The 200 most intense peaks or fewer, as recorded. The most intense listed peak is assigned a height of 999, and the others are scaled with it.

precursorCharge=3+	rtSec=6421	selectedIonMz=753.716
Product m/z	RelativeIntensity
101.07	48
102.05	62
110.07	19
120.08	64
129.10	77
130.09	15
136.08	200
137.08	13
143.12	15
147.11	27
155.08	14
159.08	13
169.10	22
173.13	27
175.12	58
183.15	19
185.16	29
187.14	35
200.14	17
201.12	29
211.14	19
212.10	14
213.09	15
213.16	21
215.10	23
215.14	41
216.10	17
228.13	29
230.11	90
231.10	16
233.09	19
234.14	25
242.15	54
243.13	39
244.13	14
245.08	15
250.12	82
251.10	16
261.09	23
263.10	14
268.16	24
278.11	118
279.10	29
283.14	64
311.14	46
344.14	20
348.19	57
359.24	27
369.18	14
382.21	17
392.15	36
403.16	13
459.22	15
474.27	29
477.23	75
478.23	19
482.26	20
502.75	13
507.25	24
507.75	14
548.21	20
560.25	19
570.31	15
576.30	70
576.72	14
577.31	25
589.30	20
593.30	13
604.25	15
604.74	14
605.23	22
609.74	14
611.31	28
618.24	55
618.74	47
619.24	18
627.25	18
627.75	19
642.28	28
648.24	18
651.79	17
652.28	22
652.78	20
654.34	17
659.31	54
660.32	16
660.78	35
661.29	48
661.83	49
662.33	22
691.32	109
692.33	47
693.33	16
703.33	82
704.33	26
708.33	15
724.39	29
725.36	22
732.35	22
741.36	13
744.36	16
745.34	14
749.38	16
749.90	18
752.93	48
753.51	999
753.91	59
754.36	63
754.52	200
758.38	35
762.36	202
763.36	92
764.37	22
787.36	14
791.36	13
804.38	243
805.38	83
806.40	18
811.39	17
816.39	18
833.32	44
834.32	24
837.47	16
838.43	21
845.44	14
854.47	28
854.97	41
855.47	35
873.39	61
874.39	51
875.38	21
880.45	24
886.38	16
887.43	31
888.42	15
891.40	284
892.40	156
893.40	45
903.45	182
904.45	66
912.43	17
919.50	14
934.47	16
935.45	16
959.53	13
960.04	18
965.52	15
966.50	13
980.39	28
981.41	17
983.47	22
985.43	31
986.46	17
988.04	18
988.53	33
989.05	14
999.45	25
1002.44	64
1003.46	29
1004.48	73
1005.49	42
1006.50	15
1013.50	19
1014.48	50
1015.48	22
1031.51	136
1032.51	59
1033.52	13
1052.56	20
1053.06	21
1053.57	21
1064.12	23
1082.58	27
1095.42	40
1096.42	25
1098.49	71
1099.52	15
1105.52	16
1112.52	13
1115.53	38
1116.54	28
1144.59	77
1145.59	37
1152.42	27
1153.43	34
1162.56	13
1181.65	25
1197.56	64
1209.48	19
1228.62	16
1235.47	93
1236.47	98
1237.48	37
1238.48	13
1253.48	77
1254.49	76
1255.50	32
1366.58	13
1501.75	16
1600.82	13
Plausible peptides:
1. NYNPAVVDEILQVTNDDAIR [firm, 99%]
Elemental formula: C97H155N27O35
Explained intensity: 29%
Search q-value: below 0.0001
Residues the ladder does not order: N1-Y2, P4-A5, A18-I19
Ions assigned: immonium Q = 101.07, immonium E = 102.05, immonium Y = 136.08, immonium Y iso1 = 137.08, y1 = 175.12, a2 = 250.12, b2-17 = 261.09, int(PAV) = 268.16, b2 = 278.11, int(VDE) = 344.14, y3 = 359.24, int(NPAV) = 382.21, b3 = 392.15, y4 = 474.27, int(PAVVD) = 482.26, y9-18^2 = 507.25, y9-18^2 iso1 = 507.75, b5 = 560.25, y5 = 589.30, b6-17 = 642.28, b6 = 659.31, b6 iso1 = 660.32, y6 = 703.33, y6 iso1 = 704.33, b7-17 = 741.36, b7 = 758.38, y7-17 = 787.36, y7 = 804.38, y7 iso1 = 805.38, b8 = 873.39, b8 iso1 = 874.39, y8 = 903.45, y8 iso1 = 904.45, b9-17 = 985.43, b9 = 1002.44, b9 iso1 = 1003.46, y9-18 = 1013.50, y9-17 = 1014.48, y9 = 1031.51, y9 iso1 = 1032.51, y9 iso2 = 1033.52, b10-17 = 1098.49, b10 = 1115.53, b10 iso1 = 1116.54, y10 = 1144.59, y10 iso1 = 1145.59, b11 = 1228.62, y13 = 1501.75, y14 = 1600.82
Apparently also in the isolation window: YDTMHGQFDGTIEADVENSK, 3+, precursor 753.00. Ions: y1 = 147.11, y2 = 234.14, b2 = 279.10, y3 = 348.19, y4 = 477.23, y5 = 576.30, b5 = 648.24, y6 = 691.32, y7 = 762.36, b7 = 833.32, y8 = 891.40, b8 = 980.39, y9 = 1004.48, b9 = 1095.42, y11 = 1162.56, b11 = 1253.48, b12 = 1366.58

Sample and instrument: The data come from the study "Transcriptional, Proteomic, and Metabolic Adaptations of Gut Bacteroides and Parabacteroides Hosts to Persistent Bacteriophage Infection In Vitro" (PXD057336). Digestion was done with trypsin. Note that the data were acquired on Orbitrap Exploris 480 with HCD fragmentation.